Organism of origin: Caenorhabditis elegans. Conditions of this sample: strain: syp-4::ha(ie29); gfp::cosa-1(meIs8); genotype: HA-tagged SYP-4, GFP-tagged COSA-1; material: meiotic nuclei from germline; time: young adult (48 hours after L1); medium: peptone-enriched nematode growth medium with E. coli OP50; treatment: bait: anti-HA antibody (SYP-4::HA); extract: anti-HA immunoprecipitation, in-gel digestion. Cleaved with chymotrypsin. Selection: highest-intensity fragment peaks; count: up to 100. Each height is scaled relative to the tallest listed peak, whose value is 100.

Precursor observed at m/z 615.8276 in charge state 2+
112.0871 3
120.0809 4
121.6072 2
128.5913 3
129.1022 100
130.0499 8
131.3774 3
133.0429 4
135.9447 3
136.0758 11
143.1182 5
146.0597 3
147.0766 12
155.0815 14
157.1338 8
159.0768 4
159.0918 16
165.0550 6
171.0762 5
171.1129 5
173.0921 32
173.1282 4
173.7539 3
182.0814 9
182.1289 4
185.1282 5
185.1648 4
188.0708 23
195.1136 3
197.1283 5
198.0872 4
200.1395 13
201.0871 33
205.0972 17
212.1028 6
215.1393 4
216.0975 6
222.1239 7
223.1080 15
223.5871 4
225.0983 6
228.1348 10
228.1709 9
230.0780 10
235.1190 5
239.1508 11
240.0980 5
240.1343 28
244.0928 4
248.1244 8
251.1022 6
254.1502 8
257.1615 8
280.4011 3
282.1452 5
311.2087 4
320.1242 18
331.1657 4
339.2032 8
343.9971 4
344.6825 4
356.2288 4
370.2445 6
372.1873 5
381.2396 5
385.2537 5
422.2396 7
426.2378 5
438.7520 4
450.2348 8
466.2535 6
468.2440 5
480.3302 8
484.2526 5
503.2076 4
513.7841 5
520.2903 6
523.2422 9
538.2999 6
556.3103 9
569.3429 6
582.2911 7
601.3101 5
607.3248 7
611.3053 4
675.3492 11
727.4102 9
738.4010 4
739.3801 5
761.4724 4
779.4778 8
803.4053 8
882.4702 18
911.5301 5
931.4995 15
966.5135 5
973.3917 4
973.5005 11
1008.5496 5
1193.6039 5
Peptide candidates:
1) EAVKQKINDW, 0.99
Modified residues: none; Error: +0.2 ppm; Share of listed intensity explained: 25%; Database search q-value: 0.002; Protein: CCHC-type domain-containing protein (CELE_F07E5.5, P91223); Location: 184-193; Organism: Caenorhabditis elegans
Matched peaks:
159.0918,immonium W
173.0921,a2
201.0871,b2
205.0972,y1
282.1452,b3-18
320.1242,y2
356.2288,int(VKQ)
370.2445,int(QKI)
385.2537,int(KQK)
466.2535,y7(2+)
513.7841,b9(2+)
538.2999,b5-18
556.3103,b5
675.3492,y5
779.4778,b7-18
803.4053,y6
911.5301,b8
931.4995,y7
1008.5496,b9-18